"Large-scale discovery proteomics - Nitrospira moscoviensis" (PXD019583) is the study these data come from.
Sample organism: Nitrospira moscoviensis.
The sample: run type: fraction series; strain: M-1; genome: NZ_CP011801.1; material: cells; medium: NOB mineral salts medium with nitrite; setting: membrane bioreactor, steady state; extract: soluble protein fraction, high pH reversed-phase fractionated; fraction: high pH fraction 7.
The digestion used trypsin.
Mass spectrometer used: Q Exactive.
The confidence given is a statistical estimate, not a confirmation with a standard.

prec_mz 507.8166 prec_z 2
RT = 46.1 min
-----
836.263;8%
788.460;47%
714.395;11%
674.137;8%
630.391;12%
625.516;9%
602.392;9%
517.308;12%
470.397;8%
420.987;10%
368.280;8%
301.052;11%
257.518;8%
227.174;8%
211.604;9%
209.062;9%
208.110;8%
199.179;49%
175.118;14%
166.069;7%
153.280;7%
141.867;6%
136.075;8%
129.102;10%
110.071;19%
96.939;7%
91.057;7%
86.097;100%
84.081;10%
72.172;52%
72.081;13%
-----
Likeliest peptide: LLGTLAVATR (90%)
Modified residues: none; Monoisotopic mass: 1013.6233 Da; Precursor error: -4.6 ppm; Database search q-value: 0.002; Protein: histidine kinase (NITMOv2_3271, A0A0K2GFN3); Taxon: Nitrospira moscoviensis; Order taken from the database: G3-T4, A6-T9
Peaks accounted for:
mz,ion
72.081,imm(V)
86.097,imm(L/I)
175.118,y1
199.179,a2
227.174,b2
517.308,y5
630.391,y6
788.460,y8